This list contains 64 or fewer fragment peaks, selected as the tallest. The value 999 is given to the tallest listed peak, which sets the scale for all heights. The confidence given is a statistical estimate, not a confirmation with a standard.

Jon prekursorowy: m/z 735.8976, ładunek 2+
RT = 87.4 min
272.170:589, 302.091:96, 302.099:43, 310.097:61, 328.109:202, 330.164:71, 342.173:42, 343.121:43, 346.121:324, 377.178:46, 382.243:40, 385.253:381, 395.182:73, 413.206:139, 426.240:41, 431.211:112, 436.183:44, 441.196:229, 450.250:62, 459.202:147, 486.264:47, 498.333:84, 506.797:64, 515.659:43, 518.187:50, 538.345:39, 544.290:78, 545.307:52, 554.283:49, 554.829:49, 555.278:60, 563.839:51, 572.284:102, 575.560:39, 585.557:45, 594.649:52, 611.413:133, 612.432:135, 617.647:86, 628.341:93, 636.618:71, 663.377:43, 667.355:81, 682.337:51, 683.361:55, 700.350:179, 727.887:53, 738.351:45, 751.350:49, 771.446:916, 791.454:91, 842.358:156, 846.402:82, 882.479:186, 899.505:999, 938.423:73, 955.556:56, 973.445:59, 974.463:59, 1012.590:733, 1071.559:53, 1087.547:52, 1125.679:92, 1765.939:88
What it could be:
1) EDTLLQC[Carbamidomethyl]LLLPR (prob. 99%)
Share of listed intensity explained: 72%
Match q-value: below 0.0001
Organism: Bos taurus
Neutral mass: 1469.781 Da
Peak labels: y2 272.170 | b3-H2O 328.109 | internal DTL 330.164 | b3 346.121 | y3 385.253 | a4 431.211 | b4-H2O 441.196 | y7^2+ 450.250 | b4 459.202 | y4 498.333 | y8^2+ 506.797 | a5 544.290 | b5-H2O 554.283 | y9-NH3^2+ 554.829 | b5 572.284 | y5 611.413 | b6-H2O 682.337 | b6 700.350 | y6 771.446 | b7-H2O 842.358 | y7-NH3 882.479 | y7 899.505 | b8 973.445 | y8 1012.590 | y9 1125.679

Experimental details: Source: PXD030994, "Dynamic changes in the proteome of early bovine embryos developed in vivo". The sample is from Bos taurus. The study follows proteome changes across preimplantation development of bovine embryos produced in vivo in superovulated, inseminated donor cows. Pools of embryos at successive stages (8-12 cell, morula, compact morula, blastocyst in these runs) were compared by label-free spectral counting, with pairwise comparisons between consecutive stages. Experimental condition: strain: Holstein (donor dams); material: pooled embryos; setting: developed in vivo; time: blastocyst. For digestion, trypsin was used. Mass spectrometer: timsTOF Pro.